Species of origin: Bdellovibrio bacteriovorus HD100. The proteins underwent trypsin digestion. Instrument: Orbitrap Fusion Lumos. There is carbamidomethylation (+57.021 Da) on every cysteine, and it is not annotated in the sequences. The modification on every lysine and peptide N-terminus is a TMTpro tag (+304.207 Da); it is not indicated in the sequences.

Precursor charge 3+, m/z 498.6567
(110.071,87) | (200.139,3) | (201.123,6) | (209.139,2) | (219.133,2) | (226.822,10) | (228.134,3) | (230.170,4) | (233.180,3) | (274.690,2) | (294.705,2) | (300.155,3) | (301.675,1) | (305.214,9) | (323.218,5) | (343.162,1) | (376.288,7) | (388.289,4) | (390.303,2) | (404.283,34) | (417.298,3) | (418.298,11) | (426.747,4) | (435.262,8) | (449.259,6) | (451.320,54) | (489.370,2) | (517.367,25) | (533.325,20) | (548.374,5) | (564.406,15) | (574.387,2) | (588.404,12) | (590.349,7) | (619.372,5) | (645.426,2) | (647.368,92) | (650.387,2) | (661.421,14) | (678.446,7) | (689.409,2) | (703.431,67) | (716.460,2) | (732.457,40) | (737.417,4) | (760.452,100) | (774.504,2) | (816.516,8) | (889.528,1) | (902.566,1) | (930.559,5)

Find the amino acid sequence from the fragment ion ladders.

The precursor at m/z 498.6567 with charge 3+ has a neutral mass of 1492.948 Da.

The y ladder begins at 19.018 (water plus a proton) and is read from the C-terminus:
y1 451.320: +432.302 = K(+304.21)
y2 564.406: +113.086 = L/I
y3 678.446: +114.040 = N
Going from the last y ion to the whole peptide (MH+): 815.51 = an unread stretch

Here is the b series, read from the N-terminus and starting from a proton (1.007):
b1 404.283: +403.276 = V with the terminal +304.21
b2 517.367: +113.084 = L/I
b3 588.404: +71.037 = A
b4 703.431: +115.027 = D
b5 816.516: +113.085 = L/I
b6 930.559: +114.043 = N
Last b -> MH+ - H2O (whole peptide): 545.39 = a gap, perhaps K(+304.21) + L/I

matched_peptide = VIADLNLK; calculated_mass = 1492.947 Da. Telling L from I takes more than these masses.

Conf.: very strong
Ion assignments: 451.32 [y1], 564.41 [y2], 678.45 [y3], 404.28 [b1], 517.37 [b2], 588.40 [b3], 703.43 [b4], 816.52 [b5], 930.56 [b6], 661.42 [y3-17], 774.50 [y4-17], 889.53 [y5-17], 376.29 [a1], 489.37 [a2], 902.57 [a6], 300.16 [internal IAD], 343.16 [internal DLN], 305.21 [intact tag]